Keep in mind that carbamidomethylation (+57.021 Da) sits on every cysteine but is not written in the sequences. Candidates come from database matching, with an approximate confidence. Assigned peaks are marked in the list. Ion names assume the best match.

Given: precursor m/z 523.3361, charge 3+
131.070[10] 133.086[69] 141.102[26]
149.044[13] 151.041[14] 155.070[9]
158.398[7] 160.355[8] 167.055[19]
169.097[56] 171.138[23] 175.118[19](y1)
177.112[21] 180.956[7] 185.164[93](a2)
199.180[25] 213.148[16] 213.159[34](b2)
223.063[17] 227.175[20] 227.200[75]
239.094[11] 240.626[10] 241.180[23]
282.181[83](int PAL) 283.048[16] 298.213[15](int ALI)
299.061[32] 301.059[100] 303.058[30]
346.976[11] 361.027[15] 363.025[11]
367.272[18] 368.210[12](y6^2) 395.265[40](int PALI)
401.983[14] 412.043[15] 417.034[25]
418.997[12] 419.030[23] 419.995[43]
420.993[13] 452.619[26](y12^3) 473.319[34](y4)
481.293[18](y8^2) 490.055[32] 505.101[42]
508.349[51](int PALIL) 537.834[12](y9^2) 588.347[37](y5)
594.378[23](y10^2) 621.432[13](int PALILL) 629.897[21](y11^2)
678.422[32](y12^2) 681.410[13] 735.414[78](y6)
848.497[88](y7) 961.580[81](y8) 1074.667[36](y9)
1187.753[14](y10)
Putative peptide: IVPALILLFDGLKR, 0.99
Modifications: none | Precursor error: +0.2 ppm | Backbone bonds with an ion: 10 of 13 | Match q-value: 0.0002 | From protein: GH01576p (msk, Q86NK4) | Protein positions: 859-872 | Precursor neutral mass: 1566.986 Da | Residues whose order the peaks leave open: I1-V2, G11-K13

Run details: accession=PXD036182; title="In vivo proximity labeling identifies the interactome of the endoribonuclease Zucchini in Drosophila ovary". Species of origin: Drosophila melanogaster. Sample details: material: ovary; extract: streptavidin-enriched biotinylated peptides. Protease: trypsin. These are HCD spectra acquired on Orbitrap Eclipse.